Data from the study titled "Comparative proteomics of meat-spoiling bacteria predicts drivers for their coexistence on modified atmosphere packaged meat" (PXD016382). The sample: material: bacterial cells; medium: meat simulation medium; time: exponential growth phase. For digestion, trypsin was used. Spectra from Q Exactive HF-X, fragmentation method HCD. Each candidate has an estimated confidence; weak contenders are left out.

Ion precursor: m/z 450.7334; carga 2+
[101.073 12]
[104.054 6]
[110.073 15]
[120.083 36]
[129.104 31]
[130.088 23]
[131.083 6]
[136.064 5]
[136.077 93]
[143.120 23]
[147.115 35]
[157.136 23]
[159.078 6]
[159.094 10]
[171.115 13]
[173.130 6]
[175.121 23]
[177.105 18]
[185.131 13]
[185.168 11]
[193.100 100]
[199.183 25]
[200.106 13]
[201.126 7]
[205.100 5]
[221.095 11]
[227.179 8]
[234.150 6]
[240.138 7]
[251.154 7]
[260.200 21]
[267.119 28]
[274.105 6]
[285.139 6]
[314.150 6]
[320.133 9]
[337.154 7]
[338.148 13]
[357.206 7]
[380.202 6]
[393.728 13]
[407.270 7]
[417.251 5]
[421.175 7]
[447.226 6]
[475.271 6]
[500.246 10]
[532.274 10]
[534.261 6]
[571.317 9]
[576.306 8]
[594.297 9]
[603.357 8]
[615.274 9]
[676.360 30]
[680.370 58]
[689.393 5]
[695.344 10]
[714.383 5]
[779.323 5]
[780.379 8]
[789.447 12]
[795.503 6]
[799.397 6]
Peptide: GYGSEFLK
Confidence in the match: 95%
Close rivals: nothing close
PTMs: none
Molecular formula: C42H61N9O13
Theoretical neutral mass: 899.4389 Da
Share of listed intensity explained: 44%
Backbone bonds with an ion: 4 of 7
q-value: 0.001
Measured neutral mass: 899.452 Da
Fragment annotation:
[101.073 12] "none"
[104.054 6] "none"
[110.073 15] "none"
[120.083 36] "Imm-F"
[129.104 31] "y1-18"
[130.088 23] "y1-17"
[131.083 6] "none"
[136.064 5] "none"
[136.077 93] "Imm-Y"
[143.120 23] "none"
[147.115 35] "y1"
[157.136 23] "none"
[159.078 6] "none"
[159.094 10] "none"
[171.115 13] "none"
[173.130 6] "none"
[175.121 23] "none"
[177.105 18] "none"
[185.131 13] "none"
[185.168 11] "none"
[193.100 100] "a2"
[199.183 25] "none"
[200.106 13] "none"
[201.126 7] "none"
[205.100 5] "none"
[221.095 11] "b2"
[227.179 8] "none"
[234.150 6] "none"
[240.138 7] "none"
[251.154 7] "none"
[260.200 21] "y2"
[267.119 28] "none"
[274.105 6] "int. GSE"
[285.139 6] "none"
[314.150 6] "none"
[320.133 9] "none"
[337.154 7] "none"
[338.148 13] "none"
[357.206 7] "none"
[380.202 6] "none"
[393.728 13] "none"
[407.270 7] "y3"
[417.251 5] "none"
[421.175 7] "int. GSEF"
[447.226 6] "none"
[475.271 6] "none"
[500.246 10] "none"
[532.274 10] "none"
[534.261 6] "none"
[571.317 9] "none"
[576.306 8] "none"
[594.297 9] "none"
[603.357 8] "none"
[615.274 9] "none"
[676.360 30] "none"
[680.370 58] "y6"
[689.393 5] "none"
[695.344 10] "none"
[714.383 5] "none"
[779.323 5] "none"
[780.379 8] "none"
[789.447 12] "none"
[795.503 6] "none"
[799.397 6] "none"